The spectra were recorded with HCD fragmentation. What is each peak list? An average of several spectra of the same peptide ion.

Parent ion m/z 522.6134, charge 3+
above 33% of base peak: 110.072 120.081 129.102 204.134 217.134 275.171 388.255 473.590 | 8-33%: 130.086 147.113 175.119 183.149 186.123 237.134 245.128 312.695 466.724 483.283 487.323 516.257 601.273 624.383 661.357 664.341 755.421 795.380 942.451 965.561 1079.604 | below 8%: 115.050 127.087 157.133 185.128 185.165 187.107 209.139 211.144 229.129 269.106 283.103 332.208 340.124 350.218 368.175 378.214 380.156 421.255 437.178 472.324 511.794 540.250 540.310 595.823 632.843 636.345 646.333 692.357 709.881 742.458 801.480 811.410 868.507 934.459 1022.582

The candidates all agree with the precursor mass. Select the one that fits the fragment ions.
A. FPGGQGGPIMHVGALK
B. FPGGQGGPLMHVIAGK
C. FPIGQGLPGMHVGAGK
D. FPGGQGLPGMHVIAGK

B, which is FPGGQGGPLMHVIAGK. Ion matches (b and y): 22 for A, 24 for B, 7 for C and 21 for D.

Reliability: 99%
Ion assignments:
110.07 → imm(H)
115.05 → int. GG
120.08 → imm(F)
129.10 → y1-H2O
130.09 → y1-NH3
147.11 → y1
157.13 → int. IA-CO
183.15 → int. PL-CO
185.13 → int. IA
186.12 → y2-H2O
187.11 → y2-NH3
204.13 → y2
209.14 → int. HV-CO
211.14 → int. PL
217.13 → a2
237.13 → int. HV
245.13 → b2
269.11 → int. MH
275.17 → y3
312.70 → y6 2+
350.22 → int. HVI
368.18 → int. MHV
378.21 → y7 2+
388.26 → y4
421.26 → int. HVIA
473.59 → y15 3+
483.28 → y9 2+
487.32 → y5
511.79 → y10 2+
540.31 → y11 2+
595.82 → y12-NH3 2+
601.27 → b7
624.38 → y6
632.84 → y13 2+
646.33 → b13 2+
661.36 → y14 2+
709.88 → y15 2+
755.42 → y7
811.41 → b9
868.51 → y8
942.45 → b10
965.56 → y9
1022.58 → y10
1079.60 → y11